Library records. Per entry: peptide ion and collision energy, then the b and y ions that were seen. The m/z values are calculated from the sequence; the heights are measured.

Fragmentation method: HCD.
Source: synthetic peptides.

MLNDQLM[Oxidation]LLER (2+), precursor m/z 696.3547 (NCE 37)
175.119 100 (y1)
245.132 72 (b2)
304.162 58 (y2)
359.175 17 (b3)
395.728 2 (y6++)
417.246 55 (y3)
474.202 17 (b4)
530.330 78 (y4)
602.260 3 (b5)
677.365 62 (y5)
715.344 2 (b6)
790.449 48 (y6)
918.508 27 (y7)
1033.535 23 (y8)
1147.578 32 (y9)
1260.662 3 (y10)

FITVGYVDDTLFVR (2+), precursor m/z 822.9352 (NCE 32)
175.119 10 (y1)
261.160 45 (b2)
274.187 4 (y2)
362.207 30 (b3)
421.256 6 (y3)
461.276 1 (b4)
518.297 2 (b5)
534.340 3 (y4)
635.388 26 (y5)
750.414 20 (y6)
865.441 32 (y7)
964.510 35 (y8)
1127.573 26 (y9)
1184.595 100 (y10)
1283.663 24 (y11)
1384.711 35 (y12)

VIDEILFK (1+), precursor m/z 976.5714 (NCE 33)
147.113 9 (y1)
213.160 14 (b2)
294.181 24 (y2)
328.187 26 (b3)
407.265 34 (y3)
457.229 100 (b4)
520.349 14 (y4)
570.313 49 (b5)
649.392 10 (y5)
683.397 11 (b6)
764.419 10 (y6)
830.466 2 (b7)
877.503 2 (y7)

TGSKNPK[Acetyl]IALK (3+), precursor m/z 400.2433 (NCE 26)
147.113 43 (y1)
159.076 25 (b2)
260.197 26 (y2)
331.234 41 (y3)
356.242 75 (y6++)
374.203 3 (b4)
378.206 8 (b7++)
444.318 56 (y4)
477.311 18 (y8++)
488.246 39 (b5)
520.827 40 (y9++)
549.338 93 (y10++)
614.424 10 (y5)
711.476 100 (y6)
755.405 8 (b7)
825.519 55 (y7)

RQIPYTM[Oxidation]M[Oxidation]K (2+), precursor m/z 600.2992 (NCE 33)
147.113 27 (y1)
248.156 8 (b4++)
285.167 17 (b2)
294.148 38 (y2)
329.687 2 (b5++)
380.211 6 (b6++)
398.251 100 (b3)
441.184 9 (y3)
453.729 2 (b7++)
495.304 4 (b4)
542.231 7 (y4)
658.367 54 (b5)
705.295 2 (y5)
759.415 58 (b6)
802.347 23 (y6)
906.450 35 (b7)
1053.486 4 (b8)

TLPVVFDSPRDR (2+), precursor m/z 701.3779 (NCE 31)
175.119 12 (y1)
215.139 6 (b2)
290.146 2 (y2)
312.192 4 (b3)
411.260 3 (b4)
446.717 2 (y7++)
496.251 4 (y8++)
510.329 3 (b5)
543.300 2 (y4)
594.312 100 (y10++)
630.332 24 (y5)
650.854 4 (y11++)
745.359 2 (y6)
772.424 3 (b7)
892.427 6 (y7)
991.496 4 (y8)
1090.564 2 (y9)
1187.617 7 (y10)
1227.637 7 (b11)